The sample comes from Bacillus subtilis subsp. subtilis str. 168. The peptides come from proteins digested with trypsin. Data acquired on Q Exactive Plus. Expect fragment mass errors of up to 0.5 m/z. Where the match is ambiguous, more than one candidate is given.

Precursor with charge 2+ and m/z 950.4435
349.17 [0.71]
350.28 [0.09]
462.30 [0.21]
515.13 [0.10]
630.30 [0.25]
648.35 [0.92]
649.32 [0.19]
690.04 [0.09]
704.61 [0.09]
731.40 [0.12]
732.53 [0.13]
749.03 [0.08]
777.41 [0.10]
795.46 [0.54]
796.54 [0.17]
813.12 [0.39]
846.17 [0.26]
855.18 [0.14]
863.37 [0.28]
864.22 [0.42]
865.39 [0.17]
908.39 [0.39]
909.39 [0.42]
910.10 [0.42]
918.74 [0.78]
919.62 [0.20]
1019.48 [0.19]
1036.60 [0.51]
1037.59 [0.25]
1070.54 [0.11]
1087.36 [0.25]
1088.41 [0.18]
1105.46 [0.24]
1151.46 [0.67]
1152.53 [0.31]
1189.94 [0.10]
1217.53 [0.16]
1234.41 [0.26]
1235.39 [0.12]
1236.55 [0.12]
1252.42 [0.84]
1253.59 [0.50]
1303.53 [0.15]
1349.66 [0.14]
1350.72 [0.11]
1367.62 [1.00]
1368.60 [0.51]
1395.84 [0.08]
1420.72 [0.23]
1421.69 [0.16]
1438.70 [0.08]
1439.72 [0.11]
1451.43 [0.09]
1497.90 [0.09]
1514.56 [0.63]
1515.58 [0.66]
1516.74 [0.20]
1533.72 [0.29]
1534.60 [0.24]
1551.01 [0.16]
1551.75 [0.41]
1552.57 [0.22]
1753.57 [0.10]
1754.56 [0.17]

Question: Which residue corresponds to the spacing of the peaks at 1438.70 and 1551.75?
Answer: The match is leucine or isoleucine (L/I): gap 113.05, residue mass 113.08.

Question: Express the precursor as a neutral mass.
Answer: 1898.872 Da [(m/z − 1.00728) × 2].

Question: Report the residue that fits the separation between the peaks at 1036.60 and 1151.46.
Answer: The observed gap, 114.86, agrees with the residue mass of aspartate (D), 115.03.

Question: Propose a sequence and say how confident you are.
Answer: VGTQFDTDQLM(+15.99)WISDK, strong; VGTQFDTDQLMW(+15.99)ISDK, very weak

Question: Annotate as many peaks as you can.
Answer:
  349.17 y3
  462.30 y4
  795.46 y6
  908.39 y7
  1036.60 y8
  1151.46 y9
  1367.62 y11
  1514.56 y12
  864.22 b8
  1105.46 b10
  1438.70 b12
  1551.75 b13
  1753.57 b15
  777.41 y6-18
  1019.48 y8-17
  1349.66 y11-18
  749.03 y12-18(2+)
  515.13 b5-18
  731.40 b7-18
  1087.36 b10-18
  1420.72 b12-18
  1533.72 b13-18
  630.30 b6-18 or y5-18
  648.35 y5 or b6
  1234.41 b11-18 or y10-18
  1252.42 y10 or b11
  350.28 y3 iso1
  796.54 y6 iso1
  865.39 b8 iso1
  1037.59 y8 iso1
  1088.41 b10-18 iso1
  1152.53 y9 iso1
  1350.72 y11-18 iso1
  1368.60 y11 iso1
  1515.58 y12 iso1
  1534.60 b13-18 iso1
  1552.57 b13 iso1

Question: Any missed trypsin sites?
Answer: Zero.

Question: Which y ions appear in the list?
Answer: y3, y4, y6, y7, y8, y9, y11 and y12.

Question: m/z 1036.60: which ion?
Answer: The ion observed at m/z 1036.60 is y8. It represents the last 8 residues (QLMWISDK), charge 1+.

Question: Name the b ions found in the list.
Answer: b8, b10, b12, b13 and b15.